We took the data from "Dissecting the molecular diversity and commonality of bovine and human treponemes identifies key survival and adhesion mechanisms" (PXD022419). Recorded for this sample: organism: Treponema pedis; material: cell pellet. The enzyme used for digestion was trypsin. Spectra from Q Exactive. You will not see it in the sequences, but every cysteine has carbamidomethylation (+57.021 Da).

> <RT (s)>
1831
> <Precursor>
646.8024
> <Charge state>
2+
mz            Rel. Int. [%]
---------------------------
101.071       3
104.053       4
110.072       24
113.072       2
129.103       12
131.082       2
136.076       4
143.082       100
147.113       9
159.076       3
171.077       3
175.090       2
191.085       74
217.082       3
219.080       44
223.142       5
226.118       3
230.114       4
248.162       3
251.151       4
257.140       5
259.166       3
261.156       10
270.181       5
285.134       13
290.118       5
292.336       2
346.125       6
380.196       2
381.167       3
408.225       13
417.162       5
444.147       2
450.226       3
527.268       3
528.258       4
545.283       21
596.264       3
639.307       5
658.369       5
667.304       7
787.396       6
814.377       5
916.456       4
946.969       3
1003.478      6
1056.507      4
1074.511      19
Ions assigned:
y1 147.113
y2 261.156
y3 408.225
y4 545.283
y5 658.369
y7 916.456
y8 1003.478
y9 1074.511
b2 219.080
b3 290.118
y1-H2O 129.103
y4-NH3 528.258
y9-H2O 1056.507
a2 191.085
internal-AS-CO 131.082
internal-AS 159.076
internal-SE 217.082
internal-IH 251.151
internal-HF-CO 257.140
internal-HF 285.134
internal-SEE 346.125
internal-EIH 380.196
internal-ASEE 417.162
immonium M 104.053
immonium H 110.072
Peptide matches:
  SMASEEIHFNK: firm
Mass error: +2.8 ppm
Explained intensity: 63%
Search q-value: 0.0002
From protein: (Fe-S)-binding protein (TPE_1245, S5ZU81)